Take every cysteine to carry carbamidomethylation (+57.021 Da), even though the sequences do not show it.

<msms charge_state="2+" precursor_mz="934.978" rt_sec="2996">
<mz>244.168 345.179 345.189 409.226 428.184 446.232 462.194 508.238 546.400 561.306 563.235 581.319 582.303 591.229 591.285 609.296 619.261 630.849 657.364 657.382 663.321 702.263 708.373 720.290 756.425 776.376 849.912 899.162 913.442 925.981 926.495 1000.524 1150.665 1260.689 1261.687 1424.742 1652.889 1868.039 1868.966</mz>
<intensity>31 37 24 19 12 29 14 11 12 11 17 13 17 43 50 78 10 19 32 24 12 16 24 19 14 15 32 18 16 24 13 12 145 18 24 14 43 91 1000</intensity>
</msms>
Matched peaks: 1868.97: precursor; 609.30: b5; 591.29: b5-H2O; 1652.89: y15; 345.18: b3; 244.17: y2; 446.23: b4; 1261.69: y12 M+1; 925.98: precursor-H2O++; 630.85: y12++; 1260.69: y12; 582.30: y11++
Matches:
- TDKTYPAGFMDVVSIPK (good)
Modifications: none
Elemental formula: C85H133N19O26S
Residues the ladder does not order: T1-D2, A7-I15, P16-K17

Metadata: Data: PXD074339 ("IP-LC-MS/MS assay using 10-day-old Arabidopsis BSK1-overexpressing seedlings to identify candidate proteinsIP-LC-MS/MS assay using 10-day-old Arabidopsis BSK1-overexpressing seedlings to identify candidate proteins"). The sample is from Arabidopsis thaliana. The sample: material: seedlings; time: 10 days; extract: anti-GFP immunoprecipitation. Digestion: trypsin. Instrument: timsTOF Pro (fragmentation by CID).